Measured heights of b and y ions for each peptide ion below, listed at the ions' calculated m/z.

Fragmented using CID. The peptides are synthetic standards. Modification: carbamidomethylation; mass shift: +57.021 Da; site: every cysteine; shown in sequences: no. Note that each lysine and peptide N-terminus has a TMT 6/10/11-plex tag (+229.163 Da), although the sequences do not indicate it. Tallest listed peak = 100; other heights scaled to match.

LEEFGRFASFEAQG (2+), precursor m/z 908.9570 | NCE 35
343.254/8.0 b1
472.297/15.0 b2
551.246/1.0 y5
554.803/2.0 b7^2
590.322/5.0 b8^2
601.339/20.0 b3
633.838/7.0 b9^2
638.278/2.0 y6
673.312/3.0 y12^2
707.372/12.0 b10^2
709.315/3.0 y7
737.833/6.0 y13^2
748.408/10.0 b4
771.893/100.0 b11^2
805.429/7.0 b5
807.412/54.0 b12^2
856.384/14.0 y8
871.441/93.0 b13^2
961.530/6.0 b6
1012.485/3.0 y9
1069.506/7.0 y10
1108.599/2.0 b7
1179.636/7.0 b8
1216.575/15.0 y11
1266.668/5.0 b9
1345.617/11.0 y12
1413.736/5.0 b10
1474.660/10.0 y13
1542.779/7.0 b11
1613.816/4.0 b12

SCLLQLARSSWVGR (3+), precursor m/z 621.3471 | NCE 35
232.140/4.1 y2
317.202/6.1 b1
331.209/6.1 y3
424.230/4.1 y7^2
459.749/10.2 y8^2
477.233/18.4 b2
516.291/6.1 y9^2
517.288/10.2 y4
580.320/6.1 y10^2
586.345/53.1 b8^2
590.317/55.1 b3
604.320/44.9 y5
629.861/4.1 b9^2
636.862/8.2 y11^2
673.377/30.6 b10^2
691.352/36.7 y6
693.404/22.4 y12^2
703.401/30.6 b4
766.416/46.9 b11^2
773.420/22.4 y13^2
815.951/63.3 b12^2
831.460/44.9 b5
844.461/100.0 b13^2
918.490/2.0 y8
944.544/6.1 b6
1015.581/10.2 b7

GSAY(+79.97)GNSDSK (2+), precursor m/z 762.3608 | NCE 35
287.192/6.0 b1
374.224/6.0 b2
376.276/16.0 y1
418.719/1.0 y6^2
445.261/9.0 b3
463.308/96.0 y2
540.234/2.0 y7^2
578.335/7.0 y3
619.269/4.0 y9^2
665.367/12.0 y4
688.290/11.0 b4
745.312/100.0 b5
779.410/4.0 y5
836.431/10.0 y6
859.355/8.0 b6
946.387/3.0 b7
1061.414/77.0 b8
1079.461/6.0 y7
1148.446/4.0 b9
1150.498/5.0 y8
1237.530/4.0 y9

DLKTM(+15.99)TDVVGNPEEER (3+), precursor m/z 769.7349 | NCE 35
304.162/14.3 y2
345.197/14.3 b1
640.352/100.0 b7^2
659.299/28.6 y5
689.886/28.6 b8^2
739.420/28.6 b9^2
824.953/42.8 b11^2
830.364/42.8 y7
929.432/28.6 y8
1002.522/14.3 b14^2
1028.501/57.1 y9
1067.043/14.3 b15^2

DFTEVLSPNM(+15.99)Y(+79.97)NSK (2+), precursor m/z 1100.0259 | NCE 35
345.197/8.0 b1
376.276/17.0 y1
463.308/5.0 y2
492.266/7.0 b2
577.351/5.0 y3
589.759/3.0 y7^2
593.313/8.0 b3
689.817/5.0 y9^2
722.356/41.0 b4
739.352/2.0 y10^2
803.873/4.0 y11^2
820.380/8.0 y4
821.424/66.0 b5
854.397/4.0 y12^2
927.931/2.0 y13^2
934.508/100.0 b6
967.416/7.0 y5
1021.540/84.0 b7
1081.459/57.0 y6
1118.593/2.0 b8
1178.511/60.0 y7
1232.636/6.0 b9
1265.543/45.0 y8
1378.628/24.0 y9
1379.671/11.0 b10
1477.696/13.0 y10
1606.739/2.0 y11
1622.701/1.0 b11
1707.786/3.0 y12
1736.744/2.0 b12
1823.776/3.0 b13
1854.855/5.0 y13

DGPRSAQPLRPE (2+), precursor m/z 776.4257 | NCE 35
345.197/3.0 b1
575.820/2.0 y10^2
604.331/100.0 y11^2
611.351/3.0 y5
654.373/10.0 b10^2
655.372/1.0 b4
702.899/4.0 b11^2
810.447/1.0 y7
897.479/3.0 y8
941.500/2.0 b7
1207.654/2.0 y11

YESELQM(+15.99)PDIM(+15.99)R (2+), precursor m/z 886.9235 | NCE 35
435.238/100.0 y3
522.276/66.7 b2
647.318/33.3 y5
738.351/66.7 b4
851.435/33.3 b5
979.493/66.7 b6
1126.529/66.7 b7
1338.609/100.0 b9